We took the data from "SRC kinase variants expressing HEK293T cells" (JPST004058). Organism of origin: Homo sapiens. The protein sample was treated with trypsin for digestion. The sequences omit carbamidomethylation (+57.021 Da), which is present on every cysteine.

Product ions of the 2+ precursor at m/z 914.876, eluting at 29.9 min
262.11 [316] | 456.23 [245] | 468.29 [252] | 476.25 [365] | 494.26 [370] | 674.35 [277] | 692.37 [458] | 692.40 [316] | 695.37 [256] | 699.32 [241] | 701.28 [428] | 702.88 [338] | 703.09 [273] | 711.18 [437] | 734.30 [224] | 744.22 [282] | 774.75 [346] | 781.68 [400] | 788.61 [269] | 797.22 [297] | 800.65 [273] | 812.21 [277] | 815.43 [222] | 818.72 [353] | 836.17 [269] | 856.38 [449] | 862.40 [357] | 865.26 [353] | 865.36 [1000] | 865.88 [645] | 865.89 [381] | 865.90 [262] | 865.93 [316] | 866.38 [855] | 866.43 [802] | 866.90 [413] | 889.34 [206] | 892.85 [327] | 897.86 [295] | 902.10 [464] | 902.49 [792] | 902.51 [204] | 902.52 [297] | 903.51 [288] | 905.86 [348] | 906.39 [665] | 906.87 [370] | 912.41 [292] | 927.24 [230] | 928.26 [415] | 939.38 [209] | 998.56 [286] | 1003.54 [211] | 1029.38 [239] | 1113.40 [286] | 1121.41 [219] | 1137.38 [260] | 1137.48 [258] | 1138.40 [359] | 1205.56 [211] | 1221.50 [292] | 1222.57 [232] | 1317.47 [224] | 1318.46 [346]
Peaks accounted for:
m/z 494.26: y4
m/z 692.37: y6
m/z 902.51: y8
m/z 1003.54: y9
m/z 711.18: b5
m/z 927.24: b7
m/z 1137.38: b9
m/z 476.25: y4-18
m/z 674.35: y6-18
m/z 1317.47: b11-18
m/z 1318.46: b11-17
m/z 865.89: parent-98^2
m/z 905.86: parent-18^2
Plausible peptides: {"GKY(ph)S(ph)DDTPLPTPSYK": "good, 90%"}
Elemental formula: C75H115N17O32P2
Calculated mass: 1827.7369 Da
Backbone bonds with an ion: 5 of 14
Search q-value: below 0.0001
Protein match: Pre-mRNA-splicing factor ATP-dependent RNA helicase PRP16 (DHX38, Q92620)
Residues: 259-273
Species: Homo sapiens
Measured neutral mass: 1827.737 Da
Residues the ladder does not order: G1-D5, P8-L9, P10-T11, P12-K15